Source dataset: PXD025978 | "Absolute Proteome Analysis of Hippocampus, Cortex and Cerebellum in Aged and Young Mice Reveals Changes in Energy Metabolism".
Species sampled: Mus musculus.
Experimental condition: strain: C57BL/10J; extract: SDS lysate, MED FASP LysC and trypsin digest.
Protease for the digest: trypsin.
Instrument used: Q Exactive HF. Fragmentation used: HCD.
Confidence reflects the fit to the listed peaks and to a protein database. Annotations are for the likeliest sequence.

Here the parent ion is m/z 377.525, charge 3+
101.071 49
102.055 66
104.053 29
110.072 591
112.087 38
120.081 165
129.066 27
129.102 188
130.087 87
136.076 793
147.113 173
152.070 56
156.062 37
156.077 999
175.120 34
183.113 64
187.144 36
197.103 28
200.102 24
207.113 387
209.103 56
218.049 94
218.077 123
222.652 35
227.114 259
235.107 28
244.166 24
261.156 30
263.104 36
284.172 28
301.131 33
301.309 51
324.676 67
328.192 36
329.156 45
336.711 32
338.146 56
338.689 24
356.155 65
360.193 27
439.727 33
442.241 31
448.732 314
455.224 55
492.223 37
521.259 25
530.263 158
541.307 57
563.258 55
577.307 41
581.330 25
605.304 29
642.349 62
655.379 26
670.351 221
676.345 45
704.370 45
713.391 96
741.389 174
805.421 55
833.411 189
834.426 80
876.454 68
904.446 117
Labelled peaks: {"y1": 156.077, "immonium Y": 136.076, "immonium H": 110.072, "a2": 207.113, "y8^2": 448.732, "y2": 227.114, "y9^2": 530.263, "b8": 904.446, "a8": 876.454, "immonium E": 102.055, "y3": 356.155, "y2-H2O": 209.103, "y3-H2O": 338.146, "b5": 563.258, "y4": 455.224, "int(GRD)": 329.156, "b6": 676.345, "immonium R-NH3": 112.087, "y8-H2O^2": 439.727, "int(GRDI)": 442.241, "b2": 235.107, "y9-H2O^2": 521.259}
Call: AYGRDIVEAH (confidence 99%)
Modified residues: none
Formula: C49H75N15O16
Monoisotopic mass: 1129.5516 Da
Explained intensity: 61%
Bond coverage: 7 of 9
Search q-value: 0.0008
Observed mass: 1129.553 Da